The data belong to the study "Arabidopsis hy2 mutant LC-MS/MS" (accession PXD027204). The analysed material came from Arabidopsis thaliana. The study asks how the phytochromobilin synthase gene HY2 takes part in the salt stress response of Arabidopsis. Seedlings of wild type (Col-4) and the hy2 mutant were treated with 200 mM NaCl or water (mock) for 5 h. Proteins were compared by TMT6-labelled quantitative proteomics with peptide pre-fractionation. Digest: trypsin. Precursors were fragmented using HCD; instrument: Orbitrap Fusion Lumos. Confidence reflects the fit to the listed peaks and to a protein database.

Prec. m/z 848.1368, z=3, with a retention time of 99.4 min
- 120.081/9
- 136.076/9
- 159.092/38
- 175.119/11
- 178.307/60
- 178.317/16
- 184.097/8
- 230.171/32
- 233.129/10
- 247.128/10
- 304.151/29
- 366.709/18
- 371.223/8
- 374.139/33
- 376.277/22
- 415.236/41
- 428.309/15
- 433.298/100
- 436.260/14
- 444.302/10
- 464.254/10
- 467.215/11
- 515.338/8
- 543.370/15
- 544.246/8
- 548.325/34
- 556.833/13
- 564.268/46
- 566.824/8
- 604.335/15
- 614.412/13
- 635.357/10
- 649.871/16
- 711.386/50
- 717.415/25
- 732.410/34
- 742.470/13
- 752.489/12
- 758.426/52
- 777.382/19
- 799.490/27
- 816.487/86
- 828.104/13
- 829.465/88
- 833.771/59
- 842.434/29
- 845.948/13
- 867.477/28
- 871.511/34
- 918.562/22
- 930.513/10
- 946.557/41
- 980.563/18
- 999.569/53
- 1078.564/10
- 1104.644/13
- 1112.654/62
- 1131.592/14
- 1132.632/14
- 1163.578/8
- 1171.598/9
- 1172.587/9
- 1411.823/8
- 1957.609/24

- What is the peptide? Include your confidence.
  (tmt)-VVSQDLQLWLSNTPPSDGK(tmt)
P(correct): 0.99

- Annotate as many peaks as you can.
  376.277 -> y1; 433.298 -> y2; 548.325 -> y3; 635.357 -> y4; 732.410 -> y5; 366.709 -> y5++; 829.465 -> y6; 415.236 -> y6++; 930.513 -> y7; 1131.592 -> y9; 428.309 -> b2; 515.338 -> b3; 758.426 -> b5; 871.511 -> b6; 999.569 -> b7; 1112.654 -> b8; 1411.823 -> b10; 159.092 -> imm. W; 230.171 -> whole tag

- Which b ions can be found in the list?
  b2, b3, b5, b6, b7, b8 and b10.

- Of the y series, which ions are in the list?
  y1, y2, y3, y4, y5, y6, y7 and y9.

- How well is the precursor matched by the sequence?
  The calculated m/z equals 848.1354; accordingly, the error equals +1.6 ppm.

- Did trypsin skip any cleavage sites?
  The peptide contains none.